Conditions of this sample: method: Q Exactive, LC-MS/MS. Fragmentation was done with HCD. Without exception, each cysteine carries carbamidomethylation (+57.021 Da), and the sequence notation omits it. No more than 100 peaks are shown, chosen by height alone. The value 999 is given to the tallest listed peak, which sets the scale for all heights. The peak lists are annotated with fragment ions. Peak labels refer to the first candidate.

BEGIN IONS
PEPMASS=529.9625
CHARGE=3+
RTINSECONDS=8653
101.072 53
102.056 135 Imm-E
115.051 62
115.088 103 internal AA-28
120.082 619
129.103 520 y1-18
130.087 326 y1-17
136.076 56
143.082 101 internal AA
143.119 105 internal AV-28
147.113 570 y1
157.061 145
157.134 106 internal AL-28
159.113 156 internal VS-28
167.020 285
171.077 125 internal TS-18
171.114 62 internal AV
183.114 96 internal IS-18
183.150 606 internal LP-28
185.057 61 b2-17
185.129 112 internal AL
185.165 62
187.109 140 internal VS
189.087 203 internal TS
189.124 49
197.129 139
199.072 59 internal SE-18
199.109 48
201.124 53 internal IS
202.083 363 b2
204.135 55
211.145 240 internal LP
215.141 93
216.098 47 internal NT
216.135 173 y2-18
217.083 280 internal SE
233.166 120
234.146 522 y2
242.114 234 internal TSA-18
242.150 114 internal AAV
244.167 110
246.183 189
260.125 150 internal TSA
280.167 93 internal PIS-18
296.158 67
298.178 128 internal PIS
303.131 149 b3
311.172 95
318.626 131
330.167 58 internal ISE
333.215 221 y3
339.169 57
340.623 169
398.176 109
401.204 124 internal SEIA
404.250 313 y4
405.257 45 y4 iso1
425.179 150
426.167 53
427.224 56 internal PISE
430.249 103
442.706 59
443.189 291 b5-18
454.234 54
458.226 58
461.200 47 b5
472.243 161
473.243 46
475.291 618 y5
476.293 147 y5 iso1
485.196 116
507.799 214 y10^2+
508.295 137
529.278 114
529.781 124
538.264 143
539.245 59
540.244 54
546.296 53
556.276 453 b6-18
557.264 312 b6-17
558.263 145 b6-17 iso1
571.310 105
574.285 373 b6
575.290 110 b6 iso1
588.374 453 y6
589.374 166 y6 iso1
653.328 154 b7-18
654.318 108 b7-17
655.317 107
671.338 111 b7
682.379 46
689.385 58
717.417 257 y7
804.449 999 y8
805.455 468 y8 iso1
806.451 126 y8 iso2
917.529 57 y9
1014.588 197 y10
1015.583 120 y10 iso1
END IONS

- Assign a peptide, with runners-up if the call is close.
  SNTSALPISEIAAVSK [almost certain]

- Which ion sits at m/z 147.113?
  That peak, m/z 147.113, is y1: the last residue (K), charge 1+.

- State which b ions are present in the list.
  b2, b3, b5, b6 and b7.

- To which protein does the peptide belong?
  Trifunctional enzyme subunit alpha, mitochondrial (HADHA, P40939), residues 474 to 489.

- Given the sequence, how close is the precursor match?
  Compared with the calculated m/z (529.9578), the error amounts to +8.9 ppm.